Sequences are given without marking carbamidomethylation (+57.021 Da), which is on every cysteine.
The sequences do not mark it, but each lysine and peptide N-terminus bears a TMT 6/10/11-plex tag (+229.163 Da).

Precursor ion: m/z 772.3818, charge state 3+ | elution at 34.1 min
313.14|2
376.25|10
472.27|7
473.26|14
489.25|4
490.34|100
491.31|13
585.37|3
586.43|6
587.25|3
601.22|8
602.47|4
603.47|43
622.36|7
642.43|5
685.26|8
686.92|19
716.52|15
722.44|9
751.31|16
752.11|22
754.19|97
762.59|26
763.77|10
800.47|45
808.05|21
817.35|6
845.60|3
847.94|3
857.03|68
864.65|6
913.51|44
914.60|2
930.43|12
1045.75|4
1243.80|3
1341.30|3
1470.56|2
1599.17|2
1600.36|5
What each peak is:
mz,ion
376.25,y1 +K
490.34,y2 +N
603.47,y3 +I
716.52,y4 +L
845.60,y5 +E
601.22,b3 +EIE
817.35,b5 +SE
930.43,b6 +I
1470.56,b10
800.47,b11^2+ +E
857.03,b12^2+ +L
913.51,b13^2+ +I
473.26,y2-NH3
585.37,y3-H2O
586.43,y3-NH3
622.36,b9-H3PO4^2+
686.92,b10-H3PO4^2+
751.31,b11-H3PO4^2+
808.05,b12-H3PO4^2+
847.94,b12-H2O^2+
864.65,b13-H3PO4^2+
491.31,y2 isotope
Candidate: EIESEIDS[Phospho]EEELINK
Match confidence: secure
Mods: phosphorylation on S8
Mass error: +0.0 ppm
Protein: DNA replication licensing factor MCM6 (MCM6, Q14566)
Protein positions: 755-769
Organism: Homo sapiens

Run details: This one is from Homo sapiens. Recorded for this sample: strain: ALL-5 primary acute lymphoblastic leukemia cells; material: cells (G1 phase, elutriated); health: acute lymphoblastic leukemia; medium: Iscove's Modified Dulbecco's Medium with supplements; extract: phosphopeptide enriched (TiO2 and Fe-NTA). Enzyme: trypsin. Spectra from Orbitrap Fusion Lumos. Fragment masses are of low resolution, good to about 0.5 m/z.